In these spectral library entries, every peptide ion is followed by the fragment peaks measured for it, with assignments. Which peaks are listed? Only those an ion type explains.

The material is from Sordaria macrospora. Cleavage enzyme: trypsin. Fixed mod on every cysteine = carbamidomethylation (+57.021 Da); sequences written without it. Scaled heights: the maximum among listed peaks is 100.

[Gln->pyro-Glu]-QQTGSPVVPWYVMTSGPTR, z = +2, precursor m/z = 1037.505
169.133	13% int PV-CO,
197.129	14% int PV,
228.098	4% int TGS-H2O,
240.098	2% b2,
246.107	3% int TGS,
296.197	9% int PVV,
341.147	4% b3,
380.156	3% b4-H2O,
383.230	1% int SPVV,
398.168	3% b4,
430.242	3% y4,
447.202	2% int PWY,
457.204	3% a5,
467.188	16% b5-H2O,
485.199	18% b5,
517.273	2% y5,
564.240	4% b6-H2O,
582.255	1% b6,
618.321	4% y6,
653.326	3% a7,
663.306	4% b7-H2O,
681.321	10% b7,
749.362	7% y7,
762.385	1% b8-H2O,
780.397	2% b8,
848.428	6% y8,
1011.491	6% y9,
1197.572	1% y10,
1277.611	3% y11-NH3,
1294.624	100% y11,
1393.699	17% y12,
1589.827	6% y14
Confidence in the match: high

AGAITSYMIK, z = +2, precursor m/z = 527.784
74.061	15% immonium T,
84.081	10% immonium K-NH3,
86.097	100% immonium L/I,
101.071	14% a2,
129.066	37% b2,
129.102	28% y1-H2O,
130.086	10% y1-NH3,
136.076	25% immonium Y,
147.113	22% y1,
157.133	26% int AI-CO,
185.128	5% int AI,
200.103	56% b3,
215.138	6% int IT,
260.197	16% y2,
334.139	8% int TSY-H2O,
352.149	17% int TSY,
382.142	7% int SYM,
391.238	14% y3,
483.190	15% int TSYM,
554.299	11% y4,
641.331	27% y5,
742.380	100% y6,
855.464	24% y7,
926.493	6% y8
Confidence in the match: high

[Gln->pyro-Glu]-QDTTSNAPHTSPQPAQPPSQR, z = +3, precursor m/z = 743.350
175.119	6% y1,
185.092	2% int SP,
198.123	2% int PQ-CO,
226.118	11% int PQ,
235.119	7% int PH,
292.662	4% y5 2+,
297.156	21% int QPA,
328.114	4% b3,
347.684	2% y6-H2O 2+,
411.150	18% b4-H2O,
423.198	2% int PHTS,
429.160	8% b4,
487.263	11% y4,
498.184	10% b5-H2O,
567.288	5% y5-NH3,
584.316	100% y5,
648.311	10% int PHTSPQ,
694.356	2% y6-H2O,
695.345	8% y6-NH3,
701.271	15% b7,
712.373	26% y6,
783.408	10% y7,
863.427	2% y8-NH3,
880.463	100% y8,
935.376	2% b9,
1036.422	3% b10,
1106.453	5% b11-NH3,
1123.470	9% b11,
1192.611	2% y11,
1330.563	2% b13-H2O,
1331.554	4% b13-NH3,
1348.582	30% b13
Confidence in the match: high